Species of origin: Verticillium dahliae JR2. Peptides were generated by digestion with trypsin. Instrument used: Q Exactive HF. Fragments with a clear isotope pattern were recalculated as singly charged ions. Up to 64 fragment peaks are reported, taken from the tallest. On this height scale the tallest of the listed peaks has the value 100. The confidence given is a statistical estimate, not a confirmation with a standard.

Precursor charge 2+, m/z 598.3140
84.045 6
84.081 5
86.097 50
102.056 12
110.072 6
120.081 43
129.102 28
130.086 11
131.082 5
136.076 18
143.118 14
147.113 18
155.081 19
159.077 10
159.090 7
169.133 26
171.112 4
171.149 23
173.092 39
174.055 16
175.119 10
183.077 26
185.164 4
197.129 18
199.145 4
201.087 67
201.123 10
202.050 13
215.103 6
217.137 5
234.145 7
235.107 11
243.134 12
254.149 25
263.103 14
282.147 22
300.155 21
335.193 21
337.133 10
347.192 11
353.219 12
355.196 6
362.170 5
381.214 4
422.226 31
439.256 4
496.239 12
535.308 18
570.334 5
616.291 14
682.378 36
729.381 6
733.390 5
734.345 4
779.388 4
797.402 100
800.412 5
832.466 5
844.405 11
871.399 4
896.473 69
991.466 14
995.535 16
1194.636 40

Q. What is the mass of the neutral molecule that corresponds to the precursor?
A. Computed: 1194.613 Da. Method: (m/z − 1.00728) × 2.

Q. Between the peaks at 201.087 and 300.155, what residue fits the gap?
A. Measured gap 99.068 versus residue mass 99.068: a match to valine (V).

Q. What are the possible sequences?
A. EAVVDFLSTSK
Confidence in the match: 99%
Alternative assignments: none found

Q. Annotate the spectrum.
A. [(84.045, "immonium E-H2O"), (84.081, "immonium K-NH3"), (86.097, "immonium L/I"), (102.056, "a1"), (120.081, "immonium F"), (129.102, "y1-H2O"), (130.086, "y1-NH3"), (143.118, "AV-CO internal"), (147.113, "y1"), (171.112, "AV internal"), (171.149, "VV-CO internal"), (173.092, "a2"), (183.077, "b2-H2O"), (199.145, "VV internal"), (201.087, "b2"), (201.123, "LS internal"), (215.103, "VD internal"), (234.145, "y2"), (235.107, "DF-CO internal"), (263.103, "DF internal"), (282.147, "b3-H2O"), (300.155, "b3"), (335.193, "y3"), (362.170, "VDF internal"), (381.214, "b4-H2O"), (422.226, "y4"), (496.239, "b5-H2O"), (535.308, "y5"), (682.378, "y6"), (779.388, "y7-H2O"), (797.402, "y7"), (896.473, "y8"), (995.535, "y9")]

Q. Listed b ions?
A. b2 and b3.

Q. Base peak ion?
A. m/z 797.402 corresponds to y7, i.e. the last 7 residues (DFLSTSK), charge 1+.

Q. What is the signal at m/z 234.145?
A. m/z 234.145 is y2: the last 2 residues (SK), charge 1+.